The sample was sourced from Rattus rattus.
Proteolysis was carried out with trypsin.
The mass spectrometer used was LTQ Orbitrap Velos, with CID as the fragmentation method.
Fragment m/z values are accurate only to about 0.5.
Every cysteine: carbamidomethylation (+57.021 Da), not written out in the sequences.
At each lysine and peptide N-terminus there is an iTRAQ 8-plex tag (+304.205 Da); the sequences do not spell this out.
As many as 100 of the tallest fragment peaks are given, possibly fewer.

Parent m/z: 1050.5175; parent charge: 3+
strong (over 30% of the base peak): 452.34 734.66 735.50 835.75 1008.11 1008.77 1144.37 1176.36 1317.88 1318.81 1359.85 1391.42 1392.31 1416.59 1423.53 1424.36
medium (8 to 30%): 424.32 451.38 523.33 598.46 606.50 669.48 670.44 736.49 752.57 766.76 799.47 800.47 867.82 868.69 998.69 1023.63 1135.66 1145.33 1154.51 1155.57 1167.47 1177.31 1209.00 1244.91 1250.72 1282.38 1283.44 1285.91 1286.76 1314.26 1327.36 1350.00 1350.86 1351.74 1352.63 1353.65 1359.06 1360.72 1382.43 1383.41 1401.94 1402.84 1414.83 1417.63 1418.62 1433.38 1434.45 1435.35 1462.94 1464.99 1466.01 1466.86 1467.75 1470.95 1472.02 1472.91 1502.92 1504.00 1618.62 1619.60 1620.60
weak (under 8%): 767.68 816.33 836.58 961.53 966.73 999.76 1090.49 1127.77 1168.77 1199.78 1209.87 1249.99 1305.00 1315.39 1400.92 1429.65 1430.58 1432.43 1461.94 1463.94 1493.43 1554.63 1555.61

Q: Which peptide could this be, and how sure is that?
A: FAM(ox)EPEEFDSDALREFVM(ox)AFK
Reliability: 0.99

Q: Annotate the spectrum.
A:
y1	451.38
y2	598.46
y3	669.48
y10(2+)	766.76
y12(2+)	867.82
y14(2+)	998.69
y16(2+)	1127.77
y17(2+)	1176.36
y19(2+)	1314.26
b1	452.34
b2	523.33
b3	670.44
b4	799.47
b7	1154.51
b9	1416.59
b10(2+)	752.57
a1	424.32
y20(2+) or b20(2+)	1350.00
b4+i	800.47
b7+i	1155.57
b9+i	1417.63

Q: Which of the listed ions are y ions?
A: y1, y2, y3, y10, y12, y14, y16, y17 and y19.

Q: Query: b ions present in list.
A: b1, b2, b3, b4, b7, b9 and b10.